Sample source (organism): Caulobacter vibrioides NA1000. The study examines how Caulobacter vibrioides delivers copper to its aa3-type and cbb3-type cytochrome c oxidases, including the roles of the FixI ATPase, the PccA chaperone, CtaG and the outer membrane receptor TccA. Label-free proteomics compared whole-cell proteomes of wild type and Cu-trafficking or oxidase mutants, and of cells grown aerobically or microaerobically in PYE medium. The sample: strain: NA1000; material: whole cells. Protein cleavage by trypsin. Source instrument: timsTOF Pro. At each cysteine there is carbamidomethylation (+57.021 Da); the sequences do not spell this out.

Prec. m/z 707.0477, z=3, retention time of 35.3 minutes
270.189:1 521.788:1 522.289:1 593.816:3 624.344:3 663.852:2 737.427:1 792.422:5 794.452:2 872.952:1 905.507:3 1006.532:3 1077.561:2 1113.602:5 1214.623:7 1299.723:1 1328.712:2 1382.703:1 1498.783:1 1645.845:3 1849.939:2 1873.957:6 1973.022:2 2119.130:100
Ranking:
- LRPGAEIGPDAHIGNFVEVK [99%]
Molecular formula: C95H151N27O28
Intensity explained: 95%
Bonds covered: 13 of 19
Taxon: Caulobacter vibrioides
Neutral mass: 2118.121 Da
Order not shown by the fragments: L1-R2, P3-E6, P9-D10, G14-N15
Interpreted peaks: 792.422 is y7 | 905.507 is y8 | 521.788 is y9 2+ | 1113.602 is y10 | 1382.703 is y13 | 1849.939 is y18 | 270.189 is b2 | 624.344 is b6 | 737.427 is b7 | 794.452 is b8 | 1006.532 is b10 | 1077.561 is b11 | 1214.623 is b12 | 1498.783 is b15 | 1645.845 is b16 | 872.952 is b17 2+ | 1873.957 is b18 | 1973.022 is b19 | 2119.130 is prec | 522.289 is y9 2+ 13C